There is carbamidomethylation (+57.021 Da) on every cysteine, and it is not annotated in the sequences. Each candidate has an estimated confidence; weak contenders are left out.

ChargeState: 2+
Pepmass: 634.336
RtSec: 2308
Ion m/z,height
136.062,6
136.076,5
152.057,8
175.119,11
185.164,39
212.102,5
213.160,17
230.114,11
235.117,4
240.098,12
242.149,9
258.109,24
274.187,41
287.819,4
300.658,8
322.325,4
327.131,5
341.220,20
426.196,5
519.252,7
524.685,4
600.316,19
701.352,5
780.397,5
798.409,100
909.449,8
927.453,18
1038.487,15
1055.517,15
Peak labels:
* 175.12 = y1
* 274.19 = y2
* 600.32 = y5
* 300.66 = y5 2+
* 701.35 = y6
* 798.41 = y7
* 927.45 = y8
* 1055.52 = y9
* 213.16 = b2
* 341.22 = b3
* 780.40 = y7-H2O
* 909.45 = y8-H2O
* 1038.49 = y9-NH3
* 519.25 = y9-H2O 2+
* 185.16 = a2
* 212.10 = int(PN)
* 230.11 = int(QE-CO)
* 240.10 = int(QE-H2O)
* 242.15 = int(IQ)
* 258.11 = int(QE)
* 327.13 = int(PND)
* 426.20 = int(PNDV)
Match: VIQEPTPNDVR 99%
PTMs: none; Matched intensity: 92%; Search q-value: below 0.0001; From protein: Zinc metalloprotease, peptidase family M48 (Rmet_0487, Q1LR53)

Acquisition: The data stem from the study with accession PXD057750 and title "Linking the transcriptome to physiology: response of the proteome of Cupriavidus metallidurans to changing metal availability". Material from Cupriavidus metallidurans CH34 was analysed. Conditions of this sample: medium: Tris-buffered mineral salt medium with sodium gluconate. The digesting enzyme was trypsin. These are HCD spectra acquired on Orbitrap Exploris 480.